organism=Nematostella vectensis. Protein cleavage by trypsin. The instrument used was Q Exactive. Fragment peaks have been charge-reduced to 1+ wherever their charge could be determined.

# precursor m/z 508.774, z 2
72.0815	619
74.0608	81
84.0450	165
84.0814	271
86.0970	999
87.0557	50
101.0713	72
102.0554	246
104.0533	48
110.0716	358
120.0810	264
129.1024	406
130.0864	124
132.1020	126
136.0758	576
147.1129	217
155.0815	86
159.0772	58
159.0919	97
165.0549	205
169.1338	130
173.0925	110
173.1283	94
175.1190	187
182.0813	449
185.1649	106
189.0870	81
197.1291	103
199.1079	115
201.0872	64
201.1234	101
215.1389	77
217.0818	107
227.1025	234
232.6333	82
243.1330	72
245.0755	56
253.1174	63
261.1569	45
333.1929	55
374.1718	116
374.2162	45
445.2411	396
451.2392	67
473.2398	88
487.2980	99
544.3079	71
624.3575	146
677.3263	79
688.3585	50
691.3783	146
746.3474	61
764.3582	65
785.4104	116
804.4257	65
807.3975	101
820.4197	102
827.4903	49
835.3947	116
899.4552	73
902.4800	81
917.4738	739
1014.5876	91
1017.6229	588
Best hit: VPEFVPSNK [99%]
PTMs: none
Calculated monoisotopic mass: 1015.5338 Da
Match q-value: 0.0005
Protein match: E1 ubiquitin-activating enzyme (NEMVEDRAFT_v1g168765, A7SBV9)
Protein's organism: Nematostella vectensis
Observed mass: 1015.533 Da
Residues whose order the peaks leave open: P6-S7
Fragment annotation:
72.0815 imm V
84.0450 imm E-H2O
84.0814 imm K-NH3
87.0557 imm N
102.0554 imm E
120.0810 imm F
129.1024 y1-H2O
130.0864 y1-NH3
147.1129 y1
169.1338 a2
197.1291 b2
261.1569 y2
374.1718 PEF internal
445.2411 y4
473.2398 b4
544.3079 y5
691.3783 y6
820.4197 y7
899.4552 y8-H2O
917.4738 y8